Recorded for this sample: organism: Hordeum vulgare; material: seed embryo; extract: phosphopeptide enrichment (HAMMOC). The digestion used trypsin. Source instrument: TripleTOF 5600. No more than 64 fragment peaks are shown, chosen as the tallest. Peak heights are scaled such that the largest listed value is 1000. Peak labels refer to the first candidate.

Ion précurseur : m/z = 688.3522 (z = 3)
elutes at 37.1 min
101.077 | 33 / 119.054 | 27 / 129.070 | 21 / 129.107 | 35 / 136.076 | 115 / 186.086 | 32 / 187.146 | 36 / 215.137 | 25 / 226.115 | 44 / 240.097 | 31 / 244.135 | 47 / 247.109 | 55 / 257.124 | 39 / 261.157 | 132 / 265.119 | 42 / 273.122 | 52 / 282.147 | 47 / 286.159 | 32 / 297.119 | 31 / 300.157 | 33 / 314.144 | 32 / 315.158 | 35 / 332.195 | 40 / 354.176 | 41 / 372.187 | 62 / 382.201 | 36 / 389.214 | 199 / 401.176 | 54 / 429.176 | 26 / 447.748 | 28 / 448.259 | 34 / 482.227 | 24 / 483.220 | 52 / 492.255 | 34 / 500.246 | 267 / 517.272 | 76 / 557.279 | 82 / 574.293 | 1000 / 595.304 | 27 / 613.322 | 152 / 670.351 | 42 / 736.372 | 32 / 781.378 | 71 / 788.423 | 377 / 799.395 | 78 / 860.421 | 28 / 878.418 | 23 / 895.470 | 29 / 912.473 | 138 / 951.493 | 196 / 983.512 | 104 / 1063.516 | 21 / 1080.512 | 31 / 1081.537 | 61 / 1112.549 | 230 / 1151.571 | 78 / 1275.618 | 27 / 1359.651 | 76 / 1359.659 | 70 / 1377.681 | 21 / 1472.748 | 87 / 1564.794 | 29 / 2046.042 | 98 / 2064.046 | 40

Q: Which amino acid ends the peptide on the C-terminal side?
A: Lysine, i.e. K.

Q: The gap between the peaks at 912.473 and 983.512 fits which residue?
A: The interval measures 71.039 and matches alanine (A), residue mass 71.037.

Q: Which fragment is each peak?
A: y2 +NK at 261.16, y3 +A at 332.20, y4 +G at 389.21, y5 +Q at 517.27, y6 +G at 574.29, y8 +TL at 788.42, y9 +Y at 951.49, y11 +AE at 1151.57, b4 at 372.19, b5 +Q at 500.25, b8 +PTT at 799.40, b9 +L at 912.47, b10 +A at 983.51, b11 +E at 1112.55, b12 +Y at 1275.62, y7-NH3 at 670.35, y10-NH3 at 1063.52, b3-H2O at 226.12, b4-H2O at 354.18, b5-H2O at 482.23, b5-NH3 at 483.22, b8-H2O at 781.38, b13-NH3 at 1359.65, internal-GQ at 186.09, internal-TL at 215.14, internal-YT-H2O at 247.11, internal-QQ at 257.12, internal-YT at 265.12, internal-PTT-H2O at 282.15, internal-PTT at 300.16, internal-GQQ at 314.14, internal-SGQQ at 401.18, internal-PTTLAE at 613.32, imm(Y) at 136.08

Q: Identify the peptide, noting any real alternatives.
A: VSGQQPTTLAEYTLGQGANK (prob. 99%)

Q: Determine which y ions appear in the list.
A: y2, y3, y4, y5, y6, y8, y9 and y11.

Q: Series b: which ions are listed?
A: b4, b5, b8, b9, b10, b11 and b12.